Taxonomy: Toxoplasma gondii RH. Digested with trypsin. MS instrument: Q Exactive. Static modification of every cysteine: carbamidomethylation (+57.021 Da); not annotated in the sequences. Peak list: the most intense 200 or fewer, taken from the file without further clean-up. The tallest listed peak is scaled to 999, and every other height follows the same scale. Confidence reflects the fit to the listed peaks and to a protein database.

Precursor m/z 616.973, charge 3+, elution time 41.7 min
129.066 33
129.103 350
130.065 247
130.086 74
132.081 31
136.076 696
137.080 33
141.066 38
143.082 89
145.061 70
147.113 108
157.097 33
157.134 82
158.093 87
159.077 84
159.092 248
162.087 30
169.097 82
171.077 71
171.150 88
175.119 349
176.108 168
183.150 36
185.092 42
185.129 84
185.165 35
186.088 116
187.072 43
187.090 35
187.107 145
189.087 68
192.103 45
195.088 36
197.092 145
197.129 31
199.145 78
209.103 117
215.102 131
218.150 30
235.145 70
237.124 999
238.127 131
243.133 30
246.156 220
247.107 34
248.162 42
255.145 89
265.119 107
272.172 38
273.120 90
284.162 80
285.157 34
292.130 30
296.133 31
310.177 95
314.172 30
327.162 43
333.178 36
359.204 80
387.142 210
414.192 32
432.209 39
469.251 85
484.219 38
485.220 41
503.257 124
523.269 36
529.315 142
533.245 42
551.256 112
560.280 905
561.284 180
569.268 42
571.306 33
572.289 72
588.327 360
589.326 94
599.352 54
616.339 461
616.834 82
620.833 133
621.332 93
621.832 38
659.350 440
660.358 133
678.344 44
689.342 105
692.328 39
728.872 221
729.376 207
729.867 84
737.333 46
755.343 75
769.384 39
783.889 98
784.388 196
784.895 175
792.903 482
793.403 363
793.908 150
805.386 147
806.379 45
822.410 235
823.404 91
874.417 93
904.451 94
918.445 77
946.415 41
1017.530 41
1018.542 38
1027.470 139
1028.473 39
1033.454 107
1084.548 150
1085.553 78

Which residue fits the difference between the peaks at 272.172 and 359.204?
Here the gap is 87.032, a match for serine (S) with its residue mass of 87.032.

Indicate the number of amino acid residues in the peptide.
16 amino acid residues.

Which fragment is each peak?
y1 +R at 175.119; y2 +P at 272.172; y3 +S at 359.204; y5 +GI at 529.315; y6 +C at 689.342; y8 +NA at 874.417; y10 +PL at 1084.548; y11(2+) +R at 620.833; y12(2+) +D at 678.344; y13(2+) +T at 728.872; y14(2+) +Q at 792.903; b2 +TY at 265.119; y1-17 at 158.093; y2-17 at 255.145; y14-18(2+) at 783.889; y14-17(2+) at 784.388; b2-18 at 247.107; a2 at 237.124; immonium Y at 136.076; immonium Y iso1 at 137.080; a2 iso1 at 238.127; y11(2+) iso1 at 621.332; y11(2+) iso2 at 621.832; y13(2+) iso1 at 729.376; y14-17(2+) iso1 at 784.895; y14(2+) iso1 at 793.403; y14(2+) iso2 at 793.908; y10 iso1 at 1085.553

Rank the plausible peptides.
TYQTDRPLNACGISPR - 0.99

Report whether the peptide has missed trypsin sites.
There are none.

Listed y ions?
y1, y2, y3, y5, y6, y8, y10, y11, y12, y13 and y14.

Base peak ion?
Ion a2 is the peak at m/z 237.124: the first 2 residues (TY), charge 1+, minus CO.